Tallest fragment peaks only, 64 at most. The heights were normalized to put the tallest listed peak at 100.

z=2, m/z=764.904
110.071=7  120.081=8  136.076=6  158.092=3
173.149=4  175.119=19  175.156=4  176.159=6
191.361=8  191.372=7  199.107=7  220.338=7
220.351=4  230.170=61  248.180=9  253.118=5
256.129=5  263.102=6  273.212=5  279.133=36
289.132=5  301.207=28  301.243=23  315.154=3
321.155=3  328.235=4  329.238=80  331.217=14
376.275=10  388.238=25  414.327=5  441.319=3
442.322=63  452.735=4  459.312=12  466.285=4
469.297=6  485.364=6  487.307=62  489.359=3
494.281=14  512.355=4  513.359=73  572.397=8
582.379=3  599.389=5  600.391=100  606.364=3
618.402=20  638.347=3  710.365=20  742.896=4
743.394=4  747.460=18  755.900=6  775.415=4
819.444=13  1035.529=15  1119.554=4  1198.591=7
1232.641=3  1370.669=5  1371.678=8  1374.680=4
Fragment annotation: 175.119 [y1 +R], 710.365 [y6], 1035.529 [y9 +PLD], 1198.591 [y10 +Y], 331.217 [b1 +(+229.16)-T], 494.281 [b2 +Y], 819.444 [b5 +PLD], 158.092 [y1-NH3], 289.132 [y2-NH3], 466.285 [a2], 755.900 [prec-H2O^2], 120.081 [F immonium], 136.076 [Y immonium], 230.170 [tag ion]
What it could be:
1. (+229.16)-TYPLDTVGFMR [fairly confident]
Modified residues: a TMT 6/10/11-plex tag on the N-terminus; Elemental formula: C67[13C]4H110N15[15N]O19S; Monoisotopic mass: 1527.7958 Da; Matched intensity: 21%; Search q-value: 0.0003; From protein: RsbT co-antagonist protein RsbRD N-terminal domain-containing protein (DQK91_17330, A0A6P1ZC14)

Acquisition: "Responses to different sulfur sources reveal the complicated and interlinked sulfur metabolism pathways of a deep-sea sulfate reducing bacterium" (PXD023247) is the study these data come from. The origin of the sample is Oceanidesulfovibrio marinus. Experimental condition: run type: fraction series; strain: CS1; material: cells. Enzyme: trypsin. Instrument: Q Exactive Plus, HCD.